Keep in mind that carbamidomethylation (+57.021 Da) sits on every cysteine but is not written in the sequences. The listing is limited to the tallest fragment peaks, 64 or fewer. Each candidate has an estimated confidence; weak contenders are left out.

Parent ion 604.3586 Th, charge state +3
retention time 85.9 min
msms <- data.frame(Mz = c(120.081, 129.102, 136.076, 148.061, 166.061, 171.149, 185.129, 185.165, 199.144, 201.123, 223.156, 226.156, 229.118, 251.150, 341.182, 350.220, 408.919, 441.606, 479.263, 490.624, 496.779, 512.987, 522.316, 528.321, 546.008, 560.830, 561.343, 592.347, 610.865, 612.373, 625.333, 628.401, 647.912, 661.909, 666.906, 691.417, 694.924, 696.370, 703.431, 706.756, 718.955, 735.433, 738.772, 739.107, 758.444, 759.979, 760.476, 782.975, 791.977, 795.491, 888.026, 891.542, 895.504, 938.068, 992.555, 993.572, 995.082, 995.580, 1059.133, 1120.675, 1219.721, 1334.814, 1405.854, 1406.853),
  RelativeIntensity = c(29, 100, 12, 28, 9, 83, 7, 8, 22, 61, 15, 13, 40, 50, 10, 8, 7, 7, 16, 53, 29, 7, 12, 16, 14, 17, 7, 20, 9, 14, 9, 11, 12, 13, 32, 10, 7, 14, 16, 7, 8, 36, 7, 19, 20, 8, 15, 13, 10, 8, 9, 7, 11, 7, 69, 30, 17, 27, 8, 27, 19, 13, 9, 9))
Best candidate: DLIHLVKPHIRELVE [confident]
Mods: none; Formula: C83H139N23O22; Share of listed intensity explained: 41%; Bonds covered: 11 of 14; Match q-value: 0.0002; From protein: Proteasome activator complex subunit 3 isoform X1 (LOC113498463, A0A7E5W0X8); Position in protein: 114-128; Organism: Trichoplusia ni; Observed mass: 1810.054 Da; Stretches of unproven order: D1-L2, I10-R11, E12-L13
Ion assignments: 148.06 is y1; 201.12 is a2; 229.12 is b2; 350.22 is internal HLV; 479.26 is b4; 490.62 is y12³⁺; 496.78 is y8²⁺; 528.32 is y13³⁺; 560.83 is y9²⁺; 592.35 is b5; 661.91 is b11²⁺; 666.91 is y11²⁺; 691.42 is b6; 735.43 is y12²⁺; 758.44 is y6; 782.98 is b13²⁺; 791.98 is y13²⁺; 895.50 is y7; 992.56 is y8; 1219.72 is y10

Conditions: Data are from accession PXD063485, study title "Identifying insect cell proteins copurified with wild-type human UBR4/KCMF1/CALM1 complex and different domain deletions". The sample was taken from Trichoplusia ni. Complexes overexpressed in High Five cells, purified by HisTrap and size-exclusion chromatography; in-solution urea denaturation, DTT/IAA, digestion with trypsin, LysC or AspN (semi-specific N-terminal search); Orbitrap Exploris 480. Experimental condition: strain: High Five cells; material: purified recombinant human UBR4/KCMF1/CALM1 complex with copurified insect proteins; extract: HisTrap affinity and size-exclusion purification. Enzyme: Asp-N. Data were collected with HCD fragmentation on Orbitrap Exploris 480.